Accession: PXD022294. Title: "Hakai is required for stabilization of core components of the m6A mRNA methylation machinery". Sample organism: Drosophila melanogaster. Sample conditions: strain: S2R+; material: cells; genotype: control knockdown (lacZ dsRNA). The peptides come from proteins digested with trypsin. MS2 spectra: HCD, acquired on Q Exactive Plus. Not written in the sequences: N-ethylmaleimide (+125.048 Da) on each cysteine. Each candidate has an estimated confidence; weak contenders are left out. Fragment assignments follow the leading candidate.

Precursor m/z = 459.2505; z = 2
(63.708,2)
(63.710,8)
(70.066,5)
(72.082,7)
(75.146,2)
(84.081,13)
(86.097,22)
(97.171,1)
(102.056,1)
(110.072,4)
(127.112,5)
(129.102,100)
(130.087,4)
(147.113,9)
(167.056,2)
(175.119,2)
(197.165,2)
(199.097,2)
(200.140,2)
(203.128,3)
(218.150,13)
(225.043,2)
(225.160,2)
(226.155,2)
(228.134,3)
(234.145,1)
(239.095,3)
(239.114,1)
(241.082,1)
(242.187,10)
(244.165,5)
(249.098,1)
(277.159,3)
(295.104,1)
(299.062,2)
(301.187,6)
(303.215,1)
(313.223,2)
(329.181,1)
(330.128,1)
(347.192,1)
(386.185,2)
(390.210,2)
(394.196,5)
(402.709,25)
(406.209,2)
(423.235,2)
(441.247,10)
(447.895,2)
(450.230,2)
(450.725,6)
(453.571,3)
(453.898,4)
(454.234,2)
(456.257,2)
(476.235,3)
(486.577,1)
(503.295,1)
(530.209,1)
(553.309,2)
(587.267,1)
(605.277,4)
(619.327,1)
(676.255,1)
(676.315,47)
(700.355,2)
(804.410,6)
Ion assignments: 147.113 y(1) +K; 218.150 y(2) +A; 347.192 y(3) +E; 476.235 y(4) +E; 605.277 y(5) +E; 676.315 y(6) +A; 804.410 y(7) +K; 402.709 y(7)^2; 242.187 b(2) +LK; 313.223 b(3) +A; 700.355 b(6) +EEE; 129.102 y(1)-H2O; 130.087 y(1)-NH3; 200.140 y(2)-H2O; 329.181 y(3)-H2O; 587.267 y(5)-H2O; 394.196 y(7)-NH3^2; 225.160 b(2)-NH3; 330.128 AEE internal; 84.081 K-NH3 immonium; 86.097 L/I immonium; 102.056 E immonium
Assignment: LKAEEEAK [99%]
Mods: none
Formula: C39H68N10O15
Calculated monoisotopic mass: 916.4866 Da
Bond coverage: 7 of 7
From protein: Toutatis, isoform E (tou, A8DYA3)
Location: 1510-1517
Protein's organism: Drosophila melanogaster
Precursor neutral mass: 916.486 Da
Residues the ladder does not order: none